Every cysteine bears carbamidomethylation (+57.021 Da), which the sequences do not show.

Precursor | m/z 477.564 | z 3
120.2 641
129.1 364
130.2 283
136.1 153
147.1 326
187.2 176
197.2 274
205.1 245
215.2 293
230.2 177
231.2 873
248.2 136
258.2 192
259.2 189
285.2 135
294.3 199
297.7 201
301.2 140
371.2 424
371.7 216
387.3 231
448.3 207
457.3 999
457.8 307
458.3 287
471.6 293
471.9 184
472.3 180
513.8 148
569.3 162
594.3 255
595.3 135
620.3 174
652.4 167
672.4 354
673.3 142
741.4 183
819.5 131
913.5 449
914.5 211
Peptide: QFEIGDFHYFK
Posterior probability: 99%
Elemental formula: C70H91N15O18
Theoretical neutral mass: 1429.6667 Da
Explained intensity: 58%
Protein: D-alanine--D-alanine ligase (Nmar_1008, A9A3H2)
Protein positions: 425-435
Taxon: Nitrosopumilus maritimus
Ions assigned: y3 = 457.3; imm. F = 120.2; y7 = 913.5; y5++ = 371.2; y1-H2O = 129.1; b6-H2O = 672.4; y1 = 147.1; p-H2O+++ = 471.6; y4 = 594.3; b3-H2O = 387.3; y7 M+1 = 914.5; y7-H2O++ = 448.3; y4++ = 297.7; y2 = 294.3; b2-H2O = 258.2; y5 = 741.4; b9++ or y9-H2O++ = 569.3; imm. Y = 136.1; y8++ = 513.8; b6-H2O M+1 = 673.3; a2 = 248.2

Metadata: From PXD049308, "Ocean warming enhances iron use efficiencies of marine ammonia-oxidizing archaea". This one is from Nitrosopumilus maritimus SCM1. Sample conditions: strain: SCM1; material: whole cells; medium: trace metal clean medium with 1 mM ammonia. Enzyme: trypsin. Data acquired on Orbitrap Fusion. MS2 resolution: low (0.5 m/z tolerance).